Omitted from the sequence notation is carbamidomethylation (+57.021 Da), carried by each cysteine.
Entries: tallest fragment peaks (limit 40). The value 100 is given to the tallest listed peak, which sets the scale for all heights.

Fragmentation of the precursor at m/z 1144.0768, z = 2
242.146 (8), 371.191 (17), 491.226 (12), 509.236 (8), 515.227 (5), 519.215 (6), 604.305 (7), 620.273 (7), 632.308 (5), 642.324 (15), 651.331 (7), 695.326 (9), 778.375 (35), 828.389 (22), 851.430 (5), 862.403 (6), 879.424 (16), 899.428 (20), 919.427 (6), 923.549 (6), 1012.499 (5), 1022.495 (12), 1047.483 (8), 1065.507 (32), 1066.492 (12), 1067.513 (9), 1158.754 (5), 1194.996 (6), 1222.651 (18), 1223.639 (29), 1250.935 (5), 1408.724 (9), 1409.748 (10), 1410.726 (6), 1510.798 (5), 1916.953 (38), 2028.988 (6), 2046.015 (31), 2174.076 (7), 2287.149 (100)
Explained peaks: 2287.149 [precursor], 1065.507 [y9], 2046.015 [y18], 899.428 [b8], 1222.651 [b11], 242.146 [b2], 1047.483 [y9-18], 2174.076 [y19], 2028.988 [y18-17], 1012.499 [b9]
Proposed sequence: LQAEPCVTLPLDINNYPMAK
Match confidence: 0.90
Modifications: only the fixed ones
Calculated monoisotopic mass: 2286.1388 Da
Share of listed intensity explained: 41%

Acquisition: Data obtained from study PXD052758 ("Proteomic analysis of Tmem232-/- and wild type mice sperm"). Material from Mus musculus was analysed. The digest was prepared with trypsin. Data were collected on timsTOF Pro. The peak lists were processed by MaxQuant, which moves fragments of known charge to their 1+ m/z.